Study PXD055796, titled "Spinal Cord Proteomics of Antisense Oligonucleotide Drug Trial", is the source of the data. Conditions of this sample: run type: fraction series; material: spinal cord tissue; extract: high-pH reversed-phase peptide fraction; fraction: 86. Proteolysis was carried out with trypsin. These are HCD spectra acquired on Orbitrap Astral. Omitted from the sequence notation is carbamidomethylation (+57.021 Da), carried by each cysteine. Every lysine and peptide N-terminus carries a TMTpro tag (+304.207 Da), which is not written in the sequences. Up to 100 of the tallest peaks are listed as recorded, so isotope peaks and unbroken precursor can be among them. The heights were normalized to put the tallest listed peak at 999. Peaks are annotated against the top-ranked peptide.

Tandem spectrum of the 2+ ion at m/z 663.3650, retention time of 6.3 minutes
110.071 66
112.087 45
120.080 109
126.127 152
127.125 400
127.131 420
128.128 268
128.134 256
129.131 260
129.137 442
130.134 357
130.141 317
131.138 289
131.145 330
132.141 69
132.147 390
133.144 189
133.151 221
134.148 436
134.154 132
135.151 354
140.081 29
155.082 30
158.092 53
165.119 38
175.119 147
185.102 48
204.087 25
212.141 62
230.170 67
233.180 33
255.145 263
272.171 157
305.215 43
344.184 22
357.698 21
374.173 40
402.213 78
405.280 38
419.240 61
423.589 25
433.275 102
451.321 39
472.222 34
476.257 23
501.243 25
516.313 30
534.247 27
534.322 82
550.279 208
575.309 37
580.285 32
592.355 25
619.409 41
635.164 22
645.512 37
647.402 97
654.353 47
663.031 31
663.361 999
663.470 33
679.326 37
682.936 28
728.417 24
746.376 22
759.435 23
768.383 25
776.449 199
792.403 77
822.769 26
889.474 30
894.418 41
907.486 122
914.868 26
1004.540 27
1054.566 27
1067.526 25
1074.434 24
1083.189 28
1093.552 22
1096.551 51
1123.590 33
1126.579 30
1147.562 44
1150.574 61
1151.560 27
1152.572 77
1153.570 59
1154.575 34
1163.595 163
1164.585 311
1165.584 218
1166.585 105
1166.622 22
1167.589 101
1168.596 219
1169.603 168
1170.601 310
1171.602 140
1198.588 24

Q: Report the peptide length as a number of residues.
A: 8 residues.

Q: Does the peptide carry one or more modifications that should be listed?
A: No modification to report.

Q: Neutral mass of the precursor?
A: 1324.715 Da = 2 × (m/z − 1.00728).

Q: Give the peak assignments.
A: 175.12 = y_1 | 272.17 = y_2 | 419.24 = y_3 | 550.28 = y_4 | 679.33 = y_5 | 792.40 = y_6 | 433.28 = b_1 | 534.32 = b_2 | 647.40 = b_3 | 776.45 = b_4 | 907.49 = b_5 | 1054.57 = b_6 | 158.09 = y_1-NH3 | 255.15 = y_2-NH3 | 402.21 = y_3-NH3 | 516.31 = b_2-H2O | 889.47 = b_5-H2O | 405.28 = a_1 | 619.41 = a_3 | 654.35 = precursor-H2O++ | 663.36 = precursor++ | 344.18 = int(TLE) | 374.17 = int(LEM) | 112.09 = immonium R-NH3 | 120.08 = immonium F | 305.22 = intact tag | 126.13 = reporter | 127.13 = reporter | 127.13 = reporter | 128.13 = reporter | 128.13 = reporter | 129.13 = reporter | 129.14 = reporter | 130.13 = reporter | 130.14 = reporter | 131.14 = reporter | 131.15 = reporter | 132.14 = reporter | 132.15 = reporter | 133.14 = reporter | 133.15 = reporter | 134.15 = reporter | 134.15 = reporter | 135.15 = reporter

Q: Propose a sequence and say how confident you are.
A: QTLEMFPR
ID confidence: almost certain, 99%
Alternative assignments: n/a

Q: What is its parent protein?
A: Ceruloplasmin (CP, P00450), residues 1024 to 1031.